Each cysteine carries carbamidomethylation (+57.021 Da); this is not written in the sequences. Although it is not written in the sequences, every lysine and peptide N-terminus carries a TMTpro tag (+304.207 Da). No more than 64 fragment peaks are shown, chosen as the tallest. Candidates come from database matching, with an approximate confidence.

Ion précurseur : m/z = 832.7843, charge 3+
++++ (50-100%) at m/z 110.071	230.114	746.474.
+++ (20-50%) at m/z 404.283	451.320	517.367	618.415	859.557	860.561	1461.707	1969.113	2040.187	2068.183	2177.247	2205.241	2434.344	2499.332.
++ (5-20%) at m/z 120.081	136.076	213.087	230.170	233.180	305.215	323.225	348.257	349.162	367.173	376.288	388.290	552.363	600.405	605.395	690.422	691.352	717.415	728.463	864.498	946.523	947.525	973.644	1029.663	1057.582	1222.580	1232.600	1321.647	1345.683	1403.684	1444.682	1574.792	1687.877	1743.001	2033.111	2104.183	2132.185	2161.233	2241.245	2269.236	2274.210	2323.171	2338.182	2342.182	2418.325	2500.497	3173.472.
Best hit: VLTQLLGM[+15.9949]VCDVRPQVHPN, 0.99
Mods: oxidation on M8; Molecular formula: C102[13C]7H183N29[15N]2O31S2; Theoretical neutral mass: 2495.3313 Da; Matched intensity: 46%; Cleavages seen: 10 of 18; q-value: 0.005; Observed mass: 2495.331 Da; Order taken from the database: L6-G7, M8-D11, V12-R13, P14-V16, P18-N19
Fragment matches:
  110.07 imm H
  213.09 y2-NH3
  230.11 y2
  305.22 intact tag
  349.16 y3-H2O
  367.17 y3
  376.29 a1
  404.28 b1
  517.37 b2
  600.41 b3-H2O
  618.42 b3
  691.35 y6
  728.46 b4-H2O
  746.47 b4
  859.56 b5
  860.56 b5 iso1
  946.52 y8
  947.53 y8 iso1
  1029.66 b7
  1403.68 y12-CH4SO

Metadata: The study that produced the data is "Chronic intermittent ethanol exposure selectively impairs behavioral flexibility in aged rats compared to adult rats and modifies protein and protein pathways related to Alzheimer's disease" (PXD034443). Sample from Rattus norvegicus. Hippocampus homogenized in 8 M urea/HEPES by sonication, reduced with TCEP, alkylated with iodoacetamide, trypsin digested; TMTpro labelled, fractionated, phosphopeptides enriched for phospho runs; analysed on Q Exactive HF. Conditions of this sample: material: hippocampus; time: aged (70 weeks old at start); tmt mix: ethanol gavage and water gavage rats; fraction: 17. Proteins were subjected to digestion with trypsin. Instrument | Q Exactive HF.